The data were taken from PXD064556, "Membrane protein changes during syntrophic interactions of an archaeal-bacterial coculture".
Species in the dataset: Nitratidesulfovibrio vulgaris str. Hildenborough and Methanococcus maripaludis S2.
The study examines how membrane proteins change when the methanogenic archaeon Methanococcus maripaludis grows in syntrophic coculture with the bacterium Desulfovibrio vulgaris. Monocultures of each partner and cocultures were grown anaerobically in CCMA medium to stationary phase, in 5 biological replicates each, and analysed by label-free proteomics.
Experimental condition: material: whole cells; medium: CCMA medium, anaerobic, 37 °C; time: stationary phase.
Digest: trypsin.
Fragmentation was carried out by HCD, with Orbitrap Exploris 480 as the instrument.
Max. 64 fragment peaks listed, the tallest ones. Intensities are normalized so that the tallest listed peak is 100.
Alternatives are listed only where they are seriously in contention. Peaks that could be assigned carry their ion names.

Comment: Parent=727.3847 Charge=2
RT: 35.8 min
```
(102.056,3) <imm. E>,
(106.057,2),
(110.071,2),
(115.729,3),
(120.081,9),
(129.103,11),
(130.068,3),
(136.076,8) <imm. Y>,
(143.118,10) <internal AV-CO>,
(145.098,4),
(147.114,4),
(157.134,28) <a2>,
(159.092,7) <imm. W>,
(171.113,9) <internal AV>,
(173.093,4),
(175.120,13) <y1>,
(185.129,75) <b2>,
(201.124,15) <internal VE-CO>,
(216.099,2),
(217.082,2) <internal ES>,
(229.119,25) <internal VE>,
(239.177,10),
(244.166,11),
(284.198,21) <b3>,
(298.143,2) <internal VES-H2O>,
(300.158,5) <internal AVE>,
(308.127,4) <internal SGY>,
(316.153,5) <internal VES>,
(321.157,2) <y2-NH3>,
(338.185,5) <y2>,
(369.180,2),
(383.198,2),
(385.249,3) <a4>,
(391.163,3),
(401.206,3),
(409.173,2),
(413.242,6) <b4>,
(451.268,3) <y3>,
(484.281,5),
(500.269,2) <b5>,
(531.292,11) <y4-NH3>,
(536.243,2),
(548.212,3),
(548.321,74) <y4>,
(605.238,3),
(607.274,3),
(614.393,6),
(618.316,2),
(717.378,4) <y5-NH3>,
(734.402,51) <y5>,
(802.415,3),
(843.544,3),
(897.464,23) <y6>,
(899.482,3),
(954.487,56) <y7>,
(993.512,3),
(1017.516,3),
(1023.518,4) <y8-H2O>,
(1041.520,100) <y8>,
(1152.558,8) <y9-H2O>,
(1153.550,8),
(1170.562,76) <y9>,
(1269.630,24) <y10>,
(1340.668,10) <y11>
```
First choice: LAVESGYWPLYR
Match confidence: 0.99
Chemical formula: C70H100N16O18; Calculated mass: 1452.7402 Da; Error: +10.1 ppm; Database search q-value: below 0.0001; Protein: Pyruvate:ferredoxin oxidoreductase (poR, Q726T1); Taxon: Nitratidesulfovibrio vulgaris; Observed mass: 1452.755 Da; Order not shown by the fragments: none